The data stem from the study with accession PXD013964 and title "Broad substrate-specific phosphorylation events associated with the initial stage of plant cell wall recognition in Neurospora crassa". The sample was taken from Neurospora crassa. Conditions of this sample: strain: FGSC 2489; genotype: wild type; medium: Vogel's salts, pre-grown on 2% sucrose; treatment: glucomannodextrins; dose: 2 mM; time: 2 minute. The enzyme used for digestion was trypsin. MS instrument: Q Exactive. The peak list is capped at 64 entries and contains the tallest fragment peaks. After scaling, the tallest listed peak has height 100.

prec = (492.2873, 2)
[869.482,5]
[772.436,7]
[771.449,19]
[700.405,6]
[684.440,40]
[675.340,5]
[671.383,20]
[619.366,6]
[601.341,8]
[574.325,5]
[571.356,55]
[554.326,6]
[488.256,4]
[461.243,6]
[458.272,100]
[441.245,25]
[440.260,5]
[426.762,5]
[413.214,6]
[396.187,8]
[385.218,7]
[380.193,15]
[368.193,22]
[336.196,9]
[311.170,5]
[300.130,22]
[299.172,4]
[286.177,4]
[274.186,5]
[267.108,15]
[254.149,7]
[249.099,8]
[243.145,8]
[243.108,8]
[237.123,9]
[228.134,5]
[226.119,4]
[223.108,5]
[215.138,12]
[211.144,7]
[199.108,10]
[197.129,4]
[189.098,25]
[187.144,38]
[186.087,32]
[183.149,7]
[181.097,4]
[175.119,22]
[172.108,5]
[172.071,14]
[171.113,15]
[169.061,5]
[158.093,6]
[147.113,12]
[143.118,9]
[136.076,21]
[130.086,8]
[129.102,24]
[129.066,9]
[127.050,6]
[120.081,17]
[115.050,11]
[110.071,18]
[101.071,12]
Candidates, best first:
* GGGQIIPTAR[+14.0157] (prob. 45%)
Measured neutral mass: 982.560 Da
Fragment annotation: y4 (458.272), y5 (571.356), y6 (684.440), b2 (115.050), b3 (172.071), b4 (300.130), b5 (413.214), y1-NH3 (172.108), y2-NH3 (243.145), y4-H2O (440.260), y4-NH3 (441.245), y5-NH3 (554.326), b5-NH3 (396.187), a5 (385.218), internal GGQ (243.108), internal GQI (299.172), immonium Q (101.071)